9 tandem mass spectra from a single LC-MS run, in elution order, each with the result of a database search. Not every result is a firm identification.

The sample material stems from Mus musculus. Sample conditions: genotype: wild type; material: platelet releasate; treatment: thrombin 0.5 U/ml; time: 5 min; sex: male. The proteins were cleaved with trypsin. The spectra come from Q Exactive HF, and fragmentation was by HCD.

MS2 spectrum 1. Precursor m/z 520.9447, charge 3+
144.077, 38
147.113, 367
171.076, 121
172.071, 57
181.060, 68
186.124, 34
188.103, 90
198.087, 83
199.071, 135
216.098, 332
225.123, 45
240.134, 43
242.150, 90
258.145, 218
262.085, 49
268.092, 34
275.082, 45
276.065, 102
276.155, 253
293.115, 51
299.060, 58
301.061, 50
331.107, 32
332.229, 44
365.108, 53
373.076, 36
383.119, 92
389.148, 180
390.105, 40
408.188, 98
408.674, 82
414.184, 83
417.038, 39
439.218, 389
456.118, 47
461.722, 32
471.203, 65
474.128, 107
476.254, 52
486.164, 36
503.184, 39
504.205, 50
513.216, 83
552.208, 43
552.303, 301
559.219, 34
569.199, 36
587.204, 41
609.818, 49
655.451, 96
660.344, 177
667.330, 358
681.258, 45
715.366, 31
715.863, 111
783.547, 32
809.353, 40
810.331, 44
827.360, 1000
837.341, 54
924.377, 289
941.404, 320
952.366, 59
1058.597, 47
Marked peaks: y1 = 147.113; b2-NH3 = 225.123; b2 = 242.150; y2 = 332.229; y9²⁺ = 609.818; y5 = 655.451; y10²⁺ = 660.344; y11-H2O²⁺ = 715.366; y11-NH3²⁺ = 715.863; y6 = 783.547; y8 = 1058.597
First choice: LQTC[Carbamidomethyl]C[Carbamidomethyl]DKPLLK[Carbamidomethyl]K
How sure: good
Other contenders: none in contention
Matched intensity: 15%; Precursor neutral mass: 1559.812 Da

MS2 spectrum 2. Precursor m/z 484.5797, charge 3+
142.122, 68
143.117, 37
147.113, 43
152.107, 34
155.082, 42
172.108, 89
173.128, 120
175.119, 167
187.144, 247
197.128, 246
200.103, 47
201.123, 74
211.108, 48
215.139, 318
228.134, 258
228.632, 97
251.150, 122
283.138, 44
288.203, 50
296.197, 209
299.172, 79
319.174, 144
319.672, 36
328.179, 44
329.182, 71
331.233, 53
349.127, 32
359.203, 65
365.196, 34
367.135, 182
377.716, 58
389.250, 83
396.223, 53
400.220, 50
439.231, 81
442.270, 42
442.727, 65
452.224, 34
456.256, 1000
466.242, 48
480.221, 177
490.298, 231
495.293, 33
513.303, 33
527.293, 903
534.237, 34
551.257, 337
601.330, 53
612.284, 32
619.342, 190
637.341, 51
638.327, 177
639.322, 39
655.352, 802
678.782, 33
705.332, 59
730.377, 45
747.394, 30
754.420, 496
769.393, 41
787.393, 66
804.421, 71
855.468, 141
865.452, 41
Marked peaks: y1 = 175.119; internal PGQ = 283.138; y2 = 288.203; b3-H2O = 349.127; y6-H2O²⁺ = 365.196; b3 = 367.135; y3 = 389.250; y8-NH3²⁺ = 442.727; a4 = 452.224; b4 = 480.221; y4 = 490.298; b5 = 551.257; y5-H2O = 601.330; y5 = 619.342; b7 = 705.332; y6-NH3 = 730.377; y6 = 747.394; y7-NH3 = 787.393; y7 = 804.421
First choice: DNHLAPGQQ[Deamidated]TTLR
How sure: firm
Other contenders: none in contention
Matched intensity: 22%; Precursor neutral mass: 1450.717 Da

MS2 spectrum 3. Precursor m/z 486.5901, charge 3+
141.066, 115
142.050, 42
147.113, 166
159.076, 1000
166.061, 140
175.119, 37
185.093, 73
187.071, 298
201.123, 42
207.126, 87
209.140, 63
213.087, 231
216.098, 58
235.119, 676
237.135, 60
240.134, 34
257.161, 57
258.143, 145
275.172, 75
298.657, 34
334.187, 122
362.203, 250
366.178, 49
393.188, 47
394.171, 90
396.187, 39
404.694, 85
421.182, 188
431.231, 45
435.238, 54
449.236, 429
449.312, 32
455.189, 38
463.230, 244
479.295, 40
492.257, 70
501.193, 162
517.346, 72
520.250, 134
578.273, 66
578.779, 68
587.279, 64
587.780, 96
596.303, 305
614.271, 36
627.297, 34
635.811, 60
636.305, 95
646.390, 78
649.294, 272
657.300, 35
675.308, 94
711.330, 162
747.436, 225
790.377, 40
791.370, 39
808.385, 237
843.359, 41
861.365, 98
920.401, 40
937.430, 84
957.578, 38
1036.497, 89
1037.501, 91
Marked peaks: y1 = 147.113; b2 = 185.093; y8²⁺ = 479.295; b5 = 501.193; y4 = 517.346; y5 = 646.390; b7 = 711.330; y6 = 747.436; y8 = 957.578
First choice: PSSNDPLTETIRK
How sure: fair
Other contenders: none in contention
Precursor neutral mass: 1456.748 Da

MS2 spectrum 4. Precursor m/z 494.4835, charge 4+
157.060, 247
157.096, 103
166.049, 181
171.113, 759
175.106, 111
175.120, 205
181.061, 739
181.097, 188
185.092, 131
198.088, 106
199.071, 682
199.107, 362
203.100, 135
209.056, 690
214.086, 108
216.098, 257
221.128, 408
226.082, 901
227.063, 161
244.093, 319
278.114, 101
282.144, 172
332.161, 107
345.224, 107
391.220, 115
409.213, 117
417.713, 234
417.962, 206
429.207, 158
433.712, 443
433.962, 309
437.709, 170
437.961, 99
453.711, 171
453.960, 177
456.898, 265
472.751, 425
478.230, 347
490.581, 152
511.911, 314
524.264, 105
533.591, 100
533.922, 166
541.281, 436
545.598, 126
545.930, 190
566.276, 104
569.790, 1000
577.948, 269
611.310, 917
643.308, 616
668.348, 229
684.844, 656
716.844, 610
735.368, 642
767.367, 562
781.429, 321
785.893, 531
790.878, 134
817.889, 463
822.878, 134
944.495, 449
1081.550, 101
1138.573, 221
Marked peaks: internal VA = 171.113; y1 = 175.120; internal PT-H2O = 181.097; internal PT = 199.107; a2 = 216.098; b2-H2O = 226.082; b2 = 244.093; y3 = 345.224; y6²⁺ = 391.220; y10³⁺ = 429.207; y14⁴⁺ = 433.712; y14⁴⁺ isotope = 433.962; y7²⁺ = 472.751; y11³⁺ = 478.230; y12³⁺ = 511.911; y8²⁺ = 541.281; y13³⁺ = 545.598; y13³⁺ isotope = 545.930; y9²⁺ = 569.790; y14³⁺ = 577.948; y10-CH4SO²⁺ = 611.310; y10²⁺ = 643.308; y5 = 668.348; y11-CH4SO²⁺ = 684.844; y11²⁺ = 716.844; y12-CH4SO²⁺ = 735.368; y12²⁺ = 767.367; y6 = 781.429; y13-CH4SO²⁺ = 785.893; y13²⁺ = 817.889; y7 = 944.495; y8 = 1081.550; y9 = 1138.573
First choice: ENPTTFM[Oxidation]GHYLH[Carbamidomethyl]EVAR
How sure: fair
Other contenders: ENPTTFM[Oxidation]GHYLHE[Carbamidomethyl]VAR (speculative)
Precursor neutral mass: 1973.905 Da

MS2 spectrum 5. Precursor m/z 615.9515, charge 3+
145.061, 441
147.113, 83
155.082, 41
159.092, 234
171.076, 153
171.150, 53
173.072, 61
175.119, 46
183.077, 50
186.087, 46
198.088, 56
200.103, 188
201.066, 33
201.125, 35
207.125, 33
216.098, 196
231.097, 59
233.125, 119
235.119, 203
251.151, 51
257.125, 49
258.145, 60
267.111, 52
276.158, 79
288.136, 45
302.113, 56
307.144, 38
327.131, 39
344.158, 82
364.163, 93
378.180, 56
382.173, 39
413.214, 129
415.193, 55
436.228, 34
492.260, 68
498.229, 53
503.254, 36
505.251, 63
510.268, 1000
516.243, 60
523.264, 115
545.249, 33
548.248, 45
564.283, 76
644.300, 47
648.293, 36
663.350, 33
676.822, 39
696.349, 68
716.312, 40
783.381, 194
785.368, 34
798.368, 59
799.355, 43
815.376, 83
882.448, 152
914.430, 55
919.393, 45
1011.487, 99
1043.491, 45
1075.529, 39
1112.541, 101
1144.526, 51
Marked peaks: b2 = 145.061; y1 = 147.113; W immonium = 159.092; b3-H2O = 198.088; internal AQ = 200.103; internal PH-CO = 207.125; b3 = 216.098; internal TE = 231.097; internal PH = 235.119; internal GAQ = 257.125; y2-H2O = 258.145; internal HE = 267.111; y2 = 276.158; b4-NH3 = 327.131; b4 = 344.158; internal PHE = 364.163; y3 = 413.214; b5 = 415.193; y4-H2O = 492.260; b6-H2O = 498.229; y4 = 510.268; b6 = 516.243; y5 = 696.349; y6 = 783.381; y7 = 882.448; y8 = 1011.487; y9 = 1112.541
First choice: SGAQATW[Dioxidation]TEVSWPHEK
How sure: good
Other contenders: none in contention
Matched intensity: 67%; Precursor neutral mass: 1844.833 Da

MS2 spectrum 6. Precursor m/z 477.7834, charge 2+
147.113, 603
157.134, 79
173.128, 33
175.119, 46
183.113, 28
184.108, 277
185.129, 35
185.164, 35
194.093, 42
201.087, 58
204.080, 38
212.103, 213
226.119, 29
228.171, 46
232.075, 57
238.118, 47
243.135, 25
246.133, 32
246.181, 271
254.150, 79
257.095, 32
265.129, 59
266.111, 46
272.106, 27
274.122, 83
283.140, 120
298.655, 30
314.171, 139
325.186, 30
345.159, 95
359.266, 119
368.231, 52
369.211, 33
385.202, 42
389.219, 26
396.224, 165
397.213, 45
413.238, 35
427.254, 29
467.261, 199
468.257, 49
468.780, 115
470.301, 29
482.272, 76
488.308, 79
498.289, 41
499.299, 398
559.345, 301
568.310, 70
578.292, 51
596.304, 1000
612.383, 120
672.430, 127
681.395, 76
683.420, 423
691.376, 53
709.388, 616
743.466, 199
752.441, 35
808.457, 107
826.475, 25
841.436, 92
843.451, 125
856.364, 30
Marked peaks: y1 = 147.113; internal AL-CO = 157.134; a2 = 184.108; internal AL = 185.129; b2-H2O = 194.093; internal AE = 201.087; b2 = 212.103; y2-H2O = 228.171; internal EL = 243.135; y2 = 246.181; b3-H2O = 265.129; b3-NH3 = 266.111; b3 = 283.140; internal LAE = 314.171; y3 = 359.266; a4 = 368.231; b4 = 396.224; internal AELV = 413.238; internal LAEL = 427.254; b5 = 467.261; precursor-H2O²⁺ = 468.780; y4-H2O = 470.301; y4 = 488.308; y5 = 559.345; a6 = 568.310; b6-H2O = 578.292; b6 = 596.304; y6 = 672.430; a7 = 681.395; b7-H2O = 691.376; b7 = 709.388; y7 = 743.466; b8 = 808.457
First choice: QT[Dehydrated]ALAELVK
How sure: good
Other contenders: none in contention
Matched intensity: 70%; Precursor neutral mass: 953.552 Da

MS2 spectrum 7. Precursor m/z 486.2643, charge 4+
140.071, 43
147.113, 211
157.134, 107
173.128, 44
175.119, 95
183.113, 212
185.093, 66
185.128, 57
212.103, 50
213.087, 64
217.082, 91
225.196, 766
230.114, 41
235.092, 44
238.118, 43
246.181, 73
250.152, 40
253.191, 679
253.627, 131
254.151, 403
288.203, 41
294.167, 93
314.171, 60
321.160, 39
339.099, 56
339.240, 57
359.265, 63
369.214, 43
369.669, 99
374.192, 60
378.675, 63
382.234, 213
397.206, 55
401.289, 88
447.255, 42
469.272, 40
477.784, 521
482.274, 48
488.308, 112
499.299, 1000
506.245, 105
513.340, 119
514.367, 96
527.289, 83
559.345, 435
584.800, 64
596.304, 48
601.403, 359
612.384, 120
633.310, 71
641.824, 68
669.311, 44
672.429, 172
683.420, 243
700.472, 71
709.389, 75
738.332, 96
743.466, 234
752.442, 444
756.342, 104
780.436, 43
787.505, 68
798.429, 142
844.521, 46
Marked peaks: y1 = 147.113; b5 = 513.340; y9²⁺ = 527.289; y10²⁺ = 584.800; y11-NH3²⁺ = 633.310; y11²⁺ = 641.824
First choice: KVITAFNDGLNH[Carbamidomethyl]LDSLK
How sure: speculative
Other contenders: none in contention
Precursor neutral mass: 1941.028 Da

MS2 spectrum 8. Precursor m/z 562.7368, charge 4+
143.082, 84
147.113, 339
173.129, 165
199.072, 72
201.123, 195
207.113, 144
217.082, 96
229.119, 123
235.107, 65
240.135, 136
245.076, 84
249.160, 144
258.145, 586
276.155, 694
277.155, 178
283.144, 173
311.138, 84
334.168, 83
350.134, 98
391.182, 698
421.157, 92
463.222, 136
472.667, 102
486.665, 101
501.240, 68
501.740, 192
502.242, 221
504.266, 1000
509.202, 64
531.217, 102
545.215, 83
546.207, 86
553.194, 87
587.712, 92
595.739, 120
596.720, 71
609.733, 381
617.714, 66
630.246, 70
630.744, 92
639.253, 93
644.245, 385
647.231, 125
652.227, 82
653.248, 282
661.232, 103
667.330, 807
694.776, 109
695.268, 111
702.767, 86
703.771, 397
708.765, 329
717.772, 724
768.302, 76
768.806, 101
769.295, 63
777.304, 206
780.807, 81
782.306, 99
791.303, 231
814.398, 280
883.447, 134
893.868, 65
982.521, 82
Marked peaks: y1 = 147.113; a2 = 173.129; internal ES-H2O = 199.072; b2 = 201.123; internal SF-CO = 207.113; internal ES = 217.082; internal LD = 229.119; internal SF = 235.107; internal DE = 245.076; internal YL-CO = 249.160; y2-H2O = 258.145; y2 = 276.155; internal YL = 277.155; internal FY-CO = 283.144; internal FY = 311.138; y5²⁺ = 334.168; internal SFD = 350.134; y3 = 391.182; b4 = 463.222; y4 = 504.266; y5 = 667.330; y12²⁺ = 780.807; y6 = 814.398
First choice: ISFDPQDTFESEFYLDEK with a calcium ion in place of two protons (+37.947 Da) (unlocalised)
How sure: good
Other contenders: none in contention
Precursor neutral mass: 2246.918 Da

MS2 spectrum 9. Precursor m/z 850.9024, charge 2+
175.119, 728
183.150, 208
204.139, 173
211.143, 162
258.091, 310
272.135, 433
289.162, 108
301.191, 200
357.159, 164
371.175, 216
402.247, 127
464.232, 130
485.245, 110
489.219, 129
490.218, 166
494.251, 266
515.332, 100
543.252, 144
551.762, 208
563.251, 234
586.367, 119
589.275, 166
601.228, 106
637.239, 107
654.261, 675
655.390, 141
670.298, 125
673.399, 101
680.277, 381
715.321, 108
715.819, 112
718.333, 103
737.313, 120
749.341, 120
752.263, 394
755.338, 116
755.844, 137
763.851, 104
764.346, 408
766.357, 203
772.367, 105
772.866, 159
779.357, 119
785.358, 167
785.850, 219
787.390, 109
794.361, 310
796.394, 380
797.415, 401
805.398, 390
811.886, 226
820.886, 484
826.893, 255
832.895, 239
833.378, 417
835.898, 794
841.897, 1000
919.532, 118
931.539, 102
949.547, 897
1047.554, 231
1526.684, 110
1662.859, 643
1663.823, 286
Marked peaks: y1 = 175.119; a2 = 183.150; b2 = 211.143; y2-NH3 = 272.135; y2 = 289.162; internal PC[Carbamidomethyl]V = 357.159; b3 = 371.175; y3 = 402.247; y4 = 515.332; y5 = 586.367; b5 = 637.239; y6-H2O = 655.390; y6 = 673.399; b6 = 752.263; y13-H2O²⁺ = 785.358; y13-NH3²⁺ = 785.850; y13²⁺ = 794.361; precursor-H2O²⁺ = 841.897; y8-H2O = 931.539; y8 = 949.547; y9-NH3 = 1047.554; b13 = 1526.684
First choice: LPC[Carbamidomethyl]VEDYLSAILNR, carrying a calcium ion in place of two protons (+37.947 Da) at an undetermined site
How sure: good
Other contenders: none in contention
Precursor neutral mass: 1699.790 Da